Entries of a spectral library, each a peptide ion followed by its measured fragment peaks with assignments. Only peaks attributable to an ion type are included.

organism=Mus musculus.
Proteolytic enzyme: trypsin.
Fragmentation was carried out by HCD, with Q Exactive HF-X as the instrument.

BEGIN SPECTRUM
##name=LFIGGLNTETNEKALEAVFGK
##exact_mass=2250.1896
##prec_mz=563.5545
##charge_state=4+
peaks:
(186.124 9) <y2-18> / (204.135 34) <y2>
(228.135 33) <int(IGG)> / (233.165 100) <a2>
(261.160 47) <b2> / (351.203 57) <y3>
(521.311 18) <y5> / (653.860 18) <y12^2+>
(718.372 13) <y13^2+> / (763.434 14) <y7>
(816.918 12) <y15-18^2+> / (817.409 22) <y15-17^2+>
(834.469 20) <y8> / (902.460 11) <y17-17^2+>
(930.472 15) <y18-18^2+> / (930.972 21) <y18-17^2+>
(962.562 11) <y9> / (1091.596 4) <y10>
END SPECTRUM
Match probability: 0.99

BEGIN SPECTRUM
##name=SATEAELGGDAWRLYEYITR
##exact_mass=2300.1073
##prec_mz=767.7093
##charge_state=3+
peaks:
(159.076 21) <b2> / (171.113 11) <int(LG)>
(175.119 32) <y1> / (187.072 11) <int(DA)>
(203.103 14) <int(TE-28)> / (228.135 19) <int(LGG)>
(231.097 23) <int(TE)> / (242.113 44) <b3-18>
(284.124 13) <int(ATE-18)> / (302.136 11) <int(ATE)>
(371.155 13) <b4-18> / (442.194 10) <b5-18>
(552.320 12) <y4> / (685.865 34) <y10^2+>
(771.891 16) <y12^2+> / (772.390 19) <y12^2+ iso1>
(800.400 100) <y13^2+> / (856.945 80) <y14^2+>
(921.466 66) <y15^2+> / (956.985 94) <y16^2+>
(1021.503 36) <y17^2+> / (1072.029 28) <y18^2+>
END SPECTRUM
Match probability: 0.99

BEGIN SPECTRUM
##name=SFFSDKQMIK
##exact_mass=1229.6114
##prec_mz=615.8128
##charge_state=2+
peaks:
(86.097 78) <Imm-L/I> / (120.081 58) <Imm-F>
(129.102 100) <y1-18> / (147.113 56) <y1>
(207.113 96) <a2> / (235.107 33) <b2>
(260.197 11) <y2> / (425.229 4) <y7^2+>
(478.231 6) <int(FSDK)> / (498.762 22) <y8^2+>
(572.298 9) <y9^2+> / (647.391 6) <y5>
(840.382 6) <b7> / (849.455 17) <y7>
(971.429 7) <b8> / (996.519 21) <y8>
END SPECTRUM
Match probability: 0.99